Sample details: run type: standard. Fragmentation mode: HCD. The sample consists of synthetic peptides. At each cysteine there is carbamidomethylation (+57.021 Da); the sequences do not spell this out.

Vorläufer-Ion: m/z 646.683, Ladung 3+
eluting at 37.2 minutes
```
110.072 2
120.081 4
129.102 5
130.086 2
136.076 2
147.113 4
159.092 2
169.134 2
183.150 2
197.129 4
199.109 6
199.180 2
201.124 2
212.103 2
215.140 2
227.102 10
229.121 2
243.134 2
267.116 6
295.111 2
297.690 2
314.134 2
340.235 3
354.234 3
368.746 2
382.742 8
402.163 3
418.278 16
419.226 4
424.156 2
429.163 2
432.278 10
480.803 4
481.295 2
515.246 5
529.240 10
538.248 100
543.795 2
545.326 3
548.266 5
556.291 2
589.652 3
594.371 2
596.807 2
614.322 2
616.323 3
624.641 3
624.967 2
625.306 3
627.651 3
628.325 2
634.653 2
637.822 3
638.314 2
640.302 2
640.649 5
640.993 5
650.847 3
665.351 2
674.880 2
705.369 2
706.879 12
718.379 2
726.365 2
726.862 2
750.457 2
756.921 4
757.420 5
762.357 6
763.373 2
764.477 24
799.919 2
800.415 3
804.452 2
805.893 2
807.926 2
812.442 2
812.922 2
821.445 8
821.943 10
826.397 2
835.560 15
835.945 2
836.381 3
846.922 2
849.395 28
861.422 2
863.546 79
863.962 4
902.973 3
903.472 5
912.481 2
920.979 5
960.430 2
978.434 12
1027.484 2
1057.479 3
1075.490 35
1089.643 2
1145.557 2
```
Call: PNLRLIGVPESDVENGTK
Confidence in the match: confident, 99%
Modified residues: none
Formula: C83H140N24O29
Intensity explained: 65%
Bonds covered: 12 of 17
Ions assigned:
538.248: y10^2
863.546: b8
1075.490: y10
849.395: y8
764.477: b7
978.434: y9
227.102: internal PE
432.278: b8^2
529.240: y10-H2O^2
382.742: b7^2
762.357: y7
199.109: internal PE-CO
548.266: y5
129.102: y1-H2O
147.113: y1
480.803: b9^2
863.962: y16^2
419.226: y4
197.129: internal VP
402.163: internal ENGT
354.234: b6^2
545.326: b10^2
1057.479: y10-H2O
429.163: internal PESD
481.295: b4
314.134: internal PES
169.134: internal VP-CO
212.103: b2
1089.643: b10
912.481: y17-NH3^2
960.430: y9-H2O
130.086: y1-NH3
297.690: b5^2
594.371: b5